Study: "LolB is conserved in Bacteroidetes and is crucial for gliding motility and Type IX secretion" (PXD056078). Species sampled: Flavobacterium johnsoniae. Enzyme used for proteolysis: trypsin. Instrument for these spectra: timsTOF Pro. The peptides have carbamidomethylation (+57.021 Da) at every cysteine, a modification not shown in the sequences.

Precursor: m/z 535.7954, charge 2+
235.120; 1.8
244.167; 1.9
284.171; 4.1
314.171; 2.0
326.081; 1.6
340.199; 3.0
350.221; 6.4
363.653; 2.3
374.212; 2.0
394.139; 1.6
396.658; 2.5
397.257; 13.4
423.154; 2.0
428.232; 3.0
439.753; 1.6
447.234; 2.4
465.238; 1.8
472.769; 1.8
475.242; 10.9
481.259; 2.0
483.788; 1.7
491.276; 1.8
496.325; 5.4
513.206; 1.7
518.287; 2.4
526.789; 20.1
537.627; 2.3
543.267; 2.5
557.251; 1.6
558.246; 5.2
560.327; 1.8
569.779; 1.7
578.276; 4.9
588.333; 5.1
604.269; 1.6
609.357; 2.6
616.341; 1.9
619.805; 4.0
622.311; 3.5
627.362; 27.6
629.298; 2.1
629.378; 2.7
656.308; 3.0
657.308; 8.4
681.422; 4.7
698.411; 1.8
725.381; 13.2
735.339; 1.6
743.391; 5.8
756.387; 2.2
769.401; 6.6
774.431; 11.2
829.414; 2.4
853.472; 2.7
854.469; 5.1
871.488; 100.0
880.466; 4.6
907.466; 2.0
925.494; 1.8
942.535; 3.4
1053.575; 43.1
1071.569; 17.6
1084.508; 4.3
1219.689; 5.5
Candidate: QAPFMVLHK
Confidence: 0.99
Elemental formula: C50H79N13O11S
Calculated monoisotopic mass: 1069.5743 Da
Explained intensity: 56%
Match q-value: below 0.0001
Measured neutral mass: 1069.576 Da
Interpreted peaks: 284.171: y2; 397.257: y3; 496.325: y4; 627.362: y5; 774.431: y6; 871.488: y7; 942.535: y8; 854.469: y7-NH3; 925.494: y8-NH3; 557.251: b5-H2O; 558.246: b5-NH3; 657.308: b6-NH3; 769.401: b7-H2O; 907.466: b8-NH3; 526.789: parent-H2O^2+; 350.221: int(VLH); 481.259: int(MVLH); 725.381: int(PFMVLH)